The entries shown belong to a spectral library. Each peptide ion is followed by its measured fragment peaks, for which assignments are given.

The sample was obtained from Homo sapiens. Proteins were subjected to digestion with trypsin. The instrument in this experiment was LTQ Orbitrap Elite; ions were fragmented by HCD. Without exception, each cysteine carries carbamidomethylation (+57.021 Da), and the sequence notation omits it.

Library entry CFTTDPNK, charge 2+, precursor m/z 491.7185
120.081 73 imm(F)
128.107 17
129.102 100 y1-H2O
130.086 24 y1-NH3
133.043 36 a1
136.075 34
147.113 47 y1
173.129 63
175.118 25
183.112 18
187.144 24
189.102 12
201.123 42
203.103 15
209.102 12
212.102 15
215.139 16
226.118 15
261.156 24 y2
263.083 12
280.112 82 a2
341.183 15 y3-NH3
358.210 77 y3
409.154 12 b3
420.224 13
460.240 22
574.284 20 y5
580.253 15
581.252 26
661.345 16
667.284 59
668.286 86
675.331 42 y6
676.324 12
690.291 33
774.429 18
780.367 30
781.369 75
845.453 13
882.417 25
Match probability: 99%

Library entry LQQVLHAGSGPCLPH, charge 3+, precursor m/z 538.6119
131.118 43
156.076 40 y1
200.139 8 int. QV-CO
208.096 5
209.102 6 int. HA
225.123 16 b2-NH3
228.134 7 int. QV
235.119 45 y2-H2O
240.097 6
242.150 26 b2
251.150 6 int. LH
253.129 100 y2
257.124 6 int. QQ
312.152 9 y5^2
339.166 6
370.208 5 b3
461.249 5
495.244 6
516.735 21 y10^2
573.273 7 y11^2
589.308 10
623.301 9 y5
625.277 5
643.281 6
678.333 11 y13-NH3^2
680.316 7 y6
686.839 5 y13^2
742.363 8 y14-NH3^2
752.351 6
780.342 10
824.373 21 y8
895.406 25 y9
990.446 5
1032.467 12 y10
1075.539 6
1103.532 5
1118.508 6
1120.551 5
1145.555 7 y11
1231.594 5 b12-NH3
Match probability: 99%

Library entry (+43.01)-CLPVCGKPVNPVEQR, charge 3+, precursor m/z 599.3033
120.080 7
129.102 30
133.043 28 imm(C(cam))
136.075 7
159.023 8
169.133 26 int. PV-CO
175.119 8 y1
176.048 24 a1
186.124 6 int. GK
197.128 10 int. PV
204.044 61 b1
218.059 7 int. CG
226.118 11
246.126 9
303.177 10 y2
314.673 6 y5^2
317.127 12 b2
346.153 18 int. CGK
357.158 13 int. PVC
414.180 8 b3
432.223 6 y3
493.929 10 y13^3
542.276 19 int. PVCGK
562.321 5
582.337 8
583.320 6
628.341 27 y5
630.337 4
633.815 4 y11-NH3^2
642.329 32 y11^2
691.862 10 y12^2
740.388 32 y13^2
742.380 17 y6
796.936 5 y14^2
841.451 5 y7
852.443 6
938.504 100 y8
1123.633 12
1124.623 4
1283.684 7
Match probability: 90%

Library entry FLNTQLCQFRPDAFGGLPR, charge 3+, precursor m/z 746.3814
120.080 100 imm(F)
157.478 4
162.039 5
195.205 5
216.098 7 int. NT
221.047 4
233.164 75 a2
255.145 12 y2-NH3
261.158 22 b2
326.146 7
343.721 5
375.203 9 b3
476.251 7 b4
543.287 9 y10^2
616.828 14 y11^2
680.853 14 y12^2
717.406 26
760.877 45 b12^2
817.415 54 y14^2
873.423 7
881.442 29 y15^2
881.948 43 y15^2 M+1
923.453 5 y16-NH3^2
929.478 17 y9
930.497 6
931.970 31 y16^2
932.473 55 y16^2 M+1
933.458 9
979.988 14 y17-H2O^2
980.477 18 y17-NH3^2
988.988 94 y17^2
1045.529 8 y18^2
1260.590 6
1654.782 6
2014.174 5
Match probability: 99%